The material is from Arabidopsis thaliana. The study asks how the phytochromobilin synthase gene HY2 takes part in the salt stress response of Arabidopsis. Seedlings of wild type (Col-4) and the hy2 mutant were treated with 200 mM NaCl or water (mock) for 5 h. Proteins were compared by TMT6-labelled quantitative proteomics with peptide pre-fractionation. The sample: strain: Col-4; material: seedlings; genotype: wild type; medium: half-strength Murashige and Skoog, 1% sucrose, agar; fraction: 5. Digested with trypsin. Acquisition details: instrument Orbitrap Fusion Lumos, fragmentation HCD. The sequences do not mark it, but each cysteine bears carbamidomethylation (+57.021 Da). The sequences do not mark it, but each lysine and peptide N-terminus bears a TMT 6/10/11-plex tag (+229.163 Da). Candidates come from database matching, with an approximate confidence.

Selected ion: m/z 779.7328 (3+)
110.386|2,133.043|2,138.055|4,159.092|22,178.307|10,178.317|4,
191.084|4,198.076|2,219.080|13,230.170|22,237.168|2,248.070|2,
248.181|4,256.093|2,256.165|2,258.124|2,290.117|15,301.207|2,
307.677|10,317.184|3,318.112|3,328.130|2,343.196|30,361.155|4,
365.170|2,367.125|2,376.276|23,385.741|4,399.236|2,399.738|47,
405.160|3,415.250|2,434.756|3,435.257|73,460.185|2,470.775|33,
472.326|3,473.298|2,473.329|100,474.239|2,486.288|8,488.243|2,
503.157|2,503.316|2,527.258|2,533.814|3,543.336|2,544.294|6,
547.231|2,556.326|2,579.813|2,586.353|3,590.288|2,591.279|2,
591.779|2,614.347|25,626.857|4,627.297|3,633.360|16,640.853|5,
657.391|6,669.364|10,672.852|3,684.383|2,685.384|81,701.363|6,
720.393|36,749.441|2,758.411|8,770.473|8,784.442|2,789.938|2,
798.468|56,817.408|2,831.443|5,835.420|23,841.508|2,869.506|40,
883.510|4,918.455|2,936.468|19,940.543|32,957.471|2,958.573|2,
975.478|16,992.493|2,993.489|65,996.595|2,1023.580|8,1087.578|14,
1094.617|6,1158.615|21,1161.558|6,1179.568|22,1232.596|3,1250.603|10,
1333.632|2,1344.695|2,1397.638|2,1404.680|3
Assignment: AGGAQAIAAM[Oxidation]AWGTDSCPK
Certainty: firm, 99%
Molecular formula: C94[13C]8H163N25[15N]2O31S2; Calculated monoisotopic mass: 2336.1659 Da; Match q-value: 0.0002
Matched peaks: 473.329 is y2+; 685.384 is b6+; 993.489 is y7+; 798.468 is b7+; 869.506 is b8+; 720.393 is y4+; 940.543 is b9+; 614.347 is b5+; 835.420 is y5+; 376.276 is y1+; 159.092 is Imm-W; 1179.568 is y8+; 230.170 is cleaved tag; 1158.615 is b11+; 936.468 is y6+; 975.478 is y7-H2O+; 633.360 is y3+; 290.117 is AAM[Oxidation] internal; 1087.578 is b10+; 219.080 is AM[Oxidation] internal; 1250.603 is y9+; 486.288 is b4+; 1023.580 is b10-CH4SO+; 770.473 is a7+; 1094.617 is b11-CH4SO+; 657.391 is a6+; 1161.558 is y8-H2O+; 191.084 is AM[Oxidation]-CO internal; 361.155 is AAM[Oxidation]A internal; 405.160 is M[Oxidation]AW internal; 1232.596 is y9-H2O+; 586.353 is a5+; 1404.680 is y11-CH4SO+; 317.184 is y3++; 415.250 is b3+; 301.207 is b1+; 256.165 is AIA internal; 460.185 is WGTD internal; 590.288 is y8++; 258.124 is AW internal; 1344.695 is b12+; 817.408 is y5-H2O+; 488.243 is y7-H2O++; 1397.638 is y10+; 841.508 is a8+; 237.168 is y2++; 133.043 is Imm-C(cam); 918.455 is y6-H2O+; 248.070 is SC internal